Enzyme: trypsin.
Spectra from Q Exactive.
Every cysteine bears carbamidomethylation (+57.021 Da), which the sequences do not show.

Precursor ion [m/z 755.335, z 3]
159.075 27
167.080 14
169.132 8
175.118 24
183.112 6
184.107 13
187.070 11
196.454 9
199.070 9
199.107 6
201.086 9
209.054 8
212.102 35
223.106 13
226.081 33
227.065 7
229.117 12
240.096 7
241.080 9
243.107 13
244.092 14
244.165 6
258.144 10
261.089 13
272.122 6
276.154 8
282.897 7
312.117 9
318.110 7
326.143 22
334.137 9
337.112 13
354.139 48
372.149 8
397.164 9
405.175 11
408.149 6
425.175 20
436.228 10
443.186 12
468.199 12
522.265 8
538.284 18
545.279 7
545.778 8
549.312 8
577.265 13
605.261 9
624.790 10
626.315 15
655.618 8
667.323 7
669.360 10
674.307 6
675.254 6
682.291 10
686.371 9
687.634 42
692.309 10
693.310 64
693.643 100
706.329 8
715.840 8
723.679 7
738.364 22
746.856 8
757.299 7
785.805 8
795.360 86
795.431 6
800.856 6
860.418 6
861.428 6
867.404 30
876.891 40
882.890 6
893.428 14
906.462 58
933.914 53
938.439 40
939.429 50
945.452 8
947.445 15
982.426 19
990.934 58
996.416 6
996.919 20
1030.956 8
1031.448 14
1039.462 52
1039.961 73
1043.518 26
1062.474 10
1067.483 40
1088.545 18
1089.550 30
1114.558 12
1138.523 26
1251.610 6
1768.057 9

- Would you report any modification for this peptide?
  Modifications to report: none.

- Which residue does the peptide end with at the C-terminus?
  That is arginine (R).

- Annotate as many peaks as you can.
  159.075: a2; 175.118: y1; 187.070: b2; 243.107: int. GGQ; 326.143: int. PNN; 436.228: y3; 549.312: y4; 674.307: y10^2; 686.371: y5; 693.310: y17^3; 693.643: y17^3 iso1; 795.360: y13^2; 876.891: y14^2; 933.914: y15^2; 947.445: y7; 982.426: y16-17^2; 990.934: y16^2; 1030.956: y17-17^2; 1039.462: y17^2; 1039.961: y17^2 iso1; 1062.474: y8

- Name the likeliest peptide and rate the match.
  GEPNNYGGQREDCTHINFR - 99%
Probably mixed in: VCHAHPTVSEAFR [z=2] - 397.164: b3; 468.199: b4; 522.265: y4; 605.261: b5; 906.462: y8; 1043.518: y9; 1114.558: y10; 1251.610: y11